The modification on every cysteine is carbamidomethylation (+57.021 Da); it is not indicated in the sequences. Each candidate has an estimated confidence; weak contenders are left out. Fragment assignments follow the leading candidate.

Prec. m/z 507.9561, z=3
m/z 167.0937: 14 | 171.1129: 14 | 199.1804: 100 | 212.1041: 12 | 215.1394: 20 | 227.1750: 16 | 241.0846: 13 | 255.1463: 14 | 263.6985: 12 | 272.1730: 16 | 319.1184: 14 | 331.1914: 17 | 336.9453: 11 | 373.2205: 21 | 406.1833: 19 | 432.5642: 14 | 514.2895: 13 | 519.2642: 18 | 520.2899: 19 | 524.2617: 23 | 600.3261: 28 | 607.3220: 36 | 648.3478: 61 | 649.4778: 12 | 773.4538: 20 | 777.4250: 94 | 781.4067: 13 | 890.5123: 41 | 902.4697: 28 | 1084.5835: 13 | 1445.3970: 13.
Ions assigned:
int. LG	171.1129
a2	199.1804
int. PN	212.1041
b2	227.1750
y2-NH3	255.1463
y2	272.1730
y3	373.2205
int. PNGH	406.1833
y9^2	514.2895
y4	520.2899
y5	607.3220
y12^2	648.3478
y7	777.4250
y8	890.5123
y10	1084.5835
Candidate: ILPNGHLGISFTPR, low or LLPNGHLGISFTPR, low
I/L variants: identical fragment masses.
Observed mass: 1520.846 Da

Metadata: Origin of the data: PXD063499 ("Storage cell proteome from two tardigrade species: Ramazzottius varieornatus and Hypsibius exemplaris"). The study covers Ramazzottius varieornatus and Hypsibius exemplaris. Sample details: material: storage cells; treatment: starved 48 h. The digestion used trypsin. Instrument: Orbitrap Exploris 480; fragmentation: HCD.